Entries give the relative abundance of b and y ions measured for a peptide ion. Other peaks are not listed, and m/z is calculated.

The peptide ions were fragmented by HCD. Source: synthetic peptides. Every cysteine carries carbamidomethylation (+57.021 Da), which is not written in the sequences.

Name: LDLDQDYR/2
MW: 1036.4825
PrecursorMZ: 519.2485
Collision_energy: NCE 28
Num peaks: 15
175.119 6 y1
229.118 66 b2
291.138 1 y4^2+
338.182 49 y2
342.202 6 b3
348.651 1 y5^2+
405.193 19 y6^2+
453.209 15 y3
457.229 6 b4
462.707 1 y7^2+
581.268 44 y4
696.295 83 y5
700.315 2 b6
809.379 100 y6
924.406 75 y7

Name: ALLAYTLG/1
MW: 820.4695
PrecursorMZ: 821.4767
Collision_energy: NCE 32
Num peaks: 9
185.128 41 b2
189.123 11 y2
290.171 6 y3
298.213 100 b3
369.250 51 b4
453.234 5 y4
532.313 7 b5
633.361 11 b6
746.445 1 b7

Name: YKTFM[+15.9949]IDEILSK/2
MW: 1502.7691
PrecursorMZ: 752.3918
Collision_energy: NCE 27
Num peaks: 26
147.113 17 y1
234.145 59 y2
292.166 95 b2
347.229 26 y3
393.213 22 b3
460.313 13 y4
482.755 2 y8^2+
522.739 2 b8^2+
540.282 6 b4
556.289 2 y9^2+
579.281 1 b9^2+
589.356 17 y5
606.813 3 y10^2+
670.860 39 y11^2+
687.317 8 b5
704.383 18 y6
800.401 10 b6
817.467 20 y7
915.428 11 b7
964.502 26 y8
1044.471 13 b8
1111.570 38 y9
1157.555 22 b9
1212.618 100 y10
1270.639 21 b10
1357.671 8 b11

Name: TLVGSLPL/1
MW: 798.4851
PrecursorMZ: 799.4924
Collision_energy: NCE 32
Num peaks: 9
215.139 45 b2
229.155 100 y2
314.207 15 b3
342.239 11 y3
371.229 11 b4
458.261 20 b5
571.345 10 b6
585.361 2 y6
668.398 4 b7

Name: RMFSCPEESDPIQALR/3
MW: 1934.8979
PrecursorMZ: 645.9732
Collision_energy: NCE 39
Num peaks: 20
175.119 26 y1
288.149 4 b2
288.203 5 y2
349.221 8 y6^2+
359.240 10 y3
435.217 8 b3
487.299 23 y4
522.249 15 b4
600.383 13 y5
682.280 50 b5
697.436 100 y6
812.462 7 y7
899.495 13 y8
908.375 14 b7
1028.537 9 y9
1037.418 4 b8
1124.450 1 b9
1157.580 3 y10
1239.477 8 b10
1254.632 1 y11

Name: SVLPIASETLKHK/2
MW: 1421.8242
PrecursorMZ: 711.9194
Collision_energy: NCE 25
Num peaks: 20
147.113 2 y1
187.108 24 b2
284.172 7 y2
300.192 13 b3
397.245 3 b4
412.267 2 y3
510.329 1 b5
525.351 1 y4
562.327 100 y10^2+
581.366 2 b6
618.869 37 y11^2+
626.398 2 y5
668.398 1 b7
755.441 2 y6
842.473 9 y7
913.510 12 y8
1026.594 3 y9
1123.647 42 y10
1139.667 1 b11
1236.731 2 y11

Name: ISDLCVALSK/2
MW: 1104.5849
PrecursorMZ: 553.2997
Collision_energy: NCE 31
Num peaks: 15
147.113 10 y1
201.123 26 b2
234.145 14 y2
316.150 20 b3
347.229 12 y3
395.728 3 y7^2+
418.266 20 y4
429.234 1 b4
517.334 16 y5
589.265 1 b5
677.365 39 y6
759.371 8 b7
790.449 28 y7
905.476 54 y8
992.508 100 y9

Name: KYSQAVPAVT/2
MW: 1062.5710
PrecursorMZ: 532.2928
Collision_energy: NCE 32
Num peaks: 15
120.066 43 y1
219.134 18 y2
289.650 2 b5^2+
292.166 2 b2
339.184 9 b6^2+
379.198 2 b3
387.224 26 y4
387.711 12 b7^2+
423.229 1 b8^2+
507.256 3 b4
578.293 19 b5
677.362 80 b6
774.414 3 b7
845.452 100 b8
944.520 17 b9